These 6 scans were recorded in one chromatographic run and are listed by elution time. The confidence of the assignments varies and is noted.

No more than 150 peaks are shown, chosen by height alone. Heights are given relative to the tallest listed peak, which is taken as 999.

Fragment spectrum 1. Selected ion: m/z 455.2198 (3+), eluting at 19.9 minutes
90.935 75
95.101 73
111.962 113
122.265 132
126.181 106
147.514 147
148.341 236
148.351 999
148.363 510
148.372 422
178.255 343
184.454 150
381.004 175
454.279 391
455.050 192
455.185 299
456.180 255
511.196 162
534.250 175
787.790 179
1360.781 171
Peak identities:
y(5): 534.250
Candidate peptides:
1) KKQESDNDANSK (toss-up)

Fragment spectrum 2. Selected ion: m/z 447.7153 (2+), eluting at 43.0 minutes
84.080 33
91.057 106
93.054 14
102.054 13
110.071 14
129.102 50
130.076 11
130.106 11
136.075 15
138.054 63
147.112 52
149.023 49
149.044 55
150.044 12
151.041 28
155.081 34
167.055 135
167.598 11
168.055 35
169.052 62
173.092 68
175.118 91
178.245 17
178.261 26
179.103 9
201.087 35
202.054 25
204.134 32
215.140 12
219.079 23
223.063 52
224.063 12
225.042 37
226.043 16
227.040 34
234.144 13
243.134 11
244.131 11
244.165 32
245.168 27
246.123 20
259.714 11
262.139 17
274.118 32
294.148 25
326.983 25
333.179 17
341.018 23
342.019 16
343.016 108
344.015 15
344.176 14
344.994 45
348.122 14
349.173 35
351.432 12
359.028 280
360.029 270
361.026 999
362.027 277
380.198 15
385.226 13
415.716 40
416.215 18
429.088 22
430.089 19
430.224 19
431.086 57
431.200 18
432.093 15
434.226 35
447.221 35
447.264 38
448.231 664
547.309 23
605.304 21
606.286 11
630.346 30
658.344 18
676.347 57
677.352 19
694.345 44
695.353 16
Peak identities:
imm K-NH3: 84.080
imm E: 102.054
y(1)-H2O: 129.102
y(1)-H2O+i: 130.106
y(1): 147.112
b(2)-CH4SO: 155.081
y(2): 204.134
b(2): 219.079
y(3): 333.179
b(3): 348.122
p-CH4SO²⁺: 415.716
y(4)-H2O: 416.215
y(4): 434.226
y(5): 547.309
y(6)-H2O: 658.344
y(6): 676.347
y(6)+i: 677.352
Candidate peptides:
1) AM(+15.99)ELTEGK (very likely)

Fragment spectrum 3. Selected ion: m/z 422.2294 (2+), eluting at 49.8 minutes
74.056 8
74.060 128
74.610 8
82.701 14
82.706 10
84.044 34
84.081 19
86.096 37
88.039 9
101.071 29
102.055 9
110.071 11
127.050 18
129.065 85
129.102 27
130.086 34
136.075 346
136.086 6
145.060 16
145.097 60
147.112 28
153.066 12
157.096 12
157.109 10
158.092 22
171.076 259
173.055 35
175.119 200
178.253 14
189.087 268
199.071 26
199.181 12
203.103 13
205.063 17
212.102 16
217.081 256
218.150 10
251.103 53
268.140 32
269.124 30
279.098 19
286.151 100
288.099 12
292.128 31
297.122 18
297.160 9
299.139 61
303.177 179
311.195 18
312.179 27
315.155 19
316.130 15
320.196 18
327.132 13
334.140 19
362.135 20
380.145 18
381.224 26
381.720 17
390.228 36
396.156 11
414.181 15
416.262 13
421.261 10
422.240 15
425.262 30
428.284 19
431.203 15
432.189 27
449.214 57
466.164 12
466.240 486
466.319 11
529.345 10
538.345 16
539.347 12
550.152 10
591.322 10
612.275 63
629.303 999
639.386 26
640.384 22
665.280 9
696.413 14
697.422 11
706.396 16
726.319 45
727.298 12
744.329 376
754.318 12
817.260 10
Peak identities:
imm T: 74.060
imm L/I: 86.096
imm H: 110.071
y(1)-H2O: 157.109
y(1)-NH3: 158.092
y(1): 175.119
b(2): 205.063
b(3)-H2O: 288.099
y(5)-H2O²⁺: 311.195
y(2): 312.179
y(5)²⁺: 320.196
p-CH4SO²⁺: 390.228
y(3): 425.262
y(4): 538.345
y(5): 639.386
y(5)+i: 640.384
y(6): 696.413
y(6)+i: 697.422
Candidate peptides:
1) M(+15.99)GTLLHR (very likely)

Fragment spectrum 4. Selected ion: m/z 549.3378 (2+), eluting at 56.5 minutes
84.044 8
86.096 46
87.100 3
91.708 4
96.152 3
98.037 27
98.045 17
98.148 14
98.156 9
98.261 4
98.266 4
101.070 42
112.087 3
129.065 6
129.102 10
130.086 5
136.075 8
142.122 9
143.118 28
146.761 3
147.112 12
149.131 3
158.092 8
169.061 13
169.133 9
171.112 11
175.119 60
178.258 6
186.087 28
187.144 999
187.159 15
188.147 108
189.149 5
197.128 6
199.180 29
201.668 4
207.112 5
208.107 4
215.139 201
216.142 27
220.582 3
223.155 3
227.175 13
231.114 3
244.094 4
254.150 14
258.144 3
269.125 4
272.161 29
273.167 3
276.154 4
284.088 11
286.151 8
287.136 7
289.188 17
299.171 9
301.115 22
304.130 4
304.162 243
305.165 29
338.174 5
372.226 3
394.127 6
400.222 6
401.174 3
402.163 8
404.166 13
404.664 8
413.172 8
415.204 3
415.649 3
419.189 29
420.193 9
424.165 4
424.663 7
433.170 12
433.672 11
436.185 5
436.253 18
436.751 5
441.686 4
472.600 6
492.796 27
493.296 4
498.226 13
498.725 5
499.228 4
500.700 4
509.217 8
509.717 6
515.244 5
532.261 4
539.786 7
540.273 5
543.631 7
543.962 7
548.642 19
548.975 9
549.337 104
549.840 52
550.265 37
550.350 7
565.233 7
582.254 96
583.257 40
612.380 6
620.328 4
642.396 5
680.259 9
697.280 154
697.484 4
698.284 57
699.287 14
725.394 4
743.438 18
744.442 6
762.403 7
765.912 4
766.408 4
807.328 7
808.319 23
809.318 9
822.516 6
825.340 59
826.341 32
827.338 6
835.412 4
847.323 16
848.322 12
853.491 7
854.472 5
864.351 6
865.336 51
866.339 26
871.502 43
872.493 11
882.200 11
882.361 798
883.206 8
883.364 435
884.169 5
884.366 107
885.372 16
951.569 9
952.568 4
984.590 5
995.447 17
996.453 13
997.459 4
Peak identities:
imm E-H2O: 84.044
imm L/I: 86.096
imm L/I+i: 87.100
imm Q: 101.070
imm R-NH3: 112.087
y(1)-H2O: 129.102
y(1)-NH3: 130.086
y(1): 147.112
a(2): 199.180
b(2): 227.175
y(2)-H2O: 258.144
y(2): 276.154
y(6)²⁺: 372.226
y(7)²⁺: 436.253
y(7)²⁺+i: 436.751
y(8)²⁺: 492.796
y(8)²⁺+i: 493.296
p²⁺: 549.337
p²⁺+i: 549.840
b(5): 612.380
y(5): 642.396
y(6): 743.438
y(6)+i: 744.442
b(7): 822.516
y(7)-H2O: 853.491
y(7)-NH3: 854.472
y(7): 871.502
b(8): 951.569
b(8)+i: 952.568
y(8): 984.590
Candidate peptides:
1) LLQTRPLEK (very likely)
Probably co-isolated: TLGQDYDER (2+, m/z 548.75): y(1) 175.119, b(2) 215.139, b(3) 272.161, y(2) 304.162, b(4) 400.222, y(3) 419.189, b(5) 515.244, y(4) 582.254, y(5) 697.280, y(6) 825.340, y(7) 882.361, y(8) 995.447

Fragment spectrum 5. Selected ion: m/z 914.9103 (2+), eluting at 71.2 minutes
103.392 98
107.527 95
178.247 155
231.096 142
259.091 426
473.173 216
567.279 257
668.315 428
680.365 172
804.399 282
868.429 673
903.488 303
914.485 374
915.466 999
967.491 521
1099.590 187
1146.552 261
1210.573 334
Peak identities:
a(2): 231.096
b(2): 259.091
b(4)-H2O: 473.173
y(5): 668.315
y(7): 868.429
y(8)-CH4SO: 903.488
y(8): 967.491
y(10): 1210.573
Candidate peptides:
1) EEMTQNEVSITC[+71.0371]M[+15.9949]VK (very likely)

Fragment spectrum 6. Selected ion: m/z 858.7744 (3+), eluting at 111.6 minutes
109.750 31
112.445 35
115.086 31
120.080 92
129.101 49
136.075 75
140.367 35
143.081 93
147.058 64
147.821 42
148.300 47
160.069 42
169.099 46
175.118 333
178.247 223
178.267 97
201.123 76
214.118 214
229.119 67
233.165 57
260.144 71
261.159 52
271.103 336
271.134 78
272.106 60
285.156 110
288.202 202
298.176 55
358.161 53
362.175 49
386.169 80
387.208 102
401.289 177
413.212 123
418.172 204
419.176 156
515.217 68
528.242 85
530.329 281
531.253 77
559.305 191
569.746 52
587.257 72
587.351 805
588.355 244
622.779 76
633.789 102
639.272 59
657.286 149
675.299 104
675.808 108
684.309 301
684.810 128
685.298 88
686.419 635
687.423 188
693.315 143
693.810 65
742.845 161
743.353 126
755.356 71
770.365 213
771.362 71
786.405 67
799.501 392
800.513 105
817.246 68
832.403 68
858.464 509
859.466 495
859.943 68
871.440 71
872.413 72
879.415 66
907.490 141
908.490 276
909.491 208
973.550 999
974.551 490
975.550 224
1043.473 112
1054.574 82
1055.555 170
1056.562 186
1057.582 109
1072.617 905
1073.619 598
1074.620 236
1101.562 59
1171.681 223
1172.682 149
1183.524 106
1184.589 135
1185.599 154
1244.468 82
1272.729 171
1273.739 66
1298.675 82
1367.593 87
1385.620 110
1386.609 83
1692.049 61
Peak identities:
a(2): 115.086
b(2): 143.081
y(1): 175.118
internal TV: 201.123
b(3): 214.118
b(4): 285.156
y(2): 288.202
internal DEI: 358.161
internal AAQD: 386.169
internal VC[+71.0371]L: 387.208
y(3): 401.289
b(5): 413.212
b(6): 528.242
y(4): 530.329
y(5): 587.351
y(5)+i: 588.355
b(7)-H2O: 639.272
b(7): 657.286
y(6): 686.419
y(6)+i: 687.423
b(8): 770.365
b(8)+i: 771.362
y(7): 799.501
y(8): 973.550
y(8)+i: 974.551
y(8)+2i: 975.550
b(11): 1043.473
y(9): 1072.617
y(9)+i: 1073.619
y(9)+2i: 1074.620
y(10): 1171.681
y(10)+i: 1172.682
b(13)-H2O: 1183.524
y(11): 1272.729
y(11)+i: 1273.739
b(15)-H2O: 1385.620
Candidate peptides:
1) AAAAQDEITGDGTTTVVC[+71.0371]LVGELLR (very likely)

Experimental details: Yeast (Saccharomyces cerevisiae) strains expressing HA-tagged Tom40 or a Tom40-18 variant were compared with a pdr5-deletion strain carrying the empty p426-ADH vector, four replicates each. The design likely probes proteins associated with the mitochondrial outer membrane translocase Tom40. Conditions of this sample: organism: Saccharomyces cerevisiae. Digestion of the proteins employed trypsin. Fragmentation by HCD.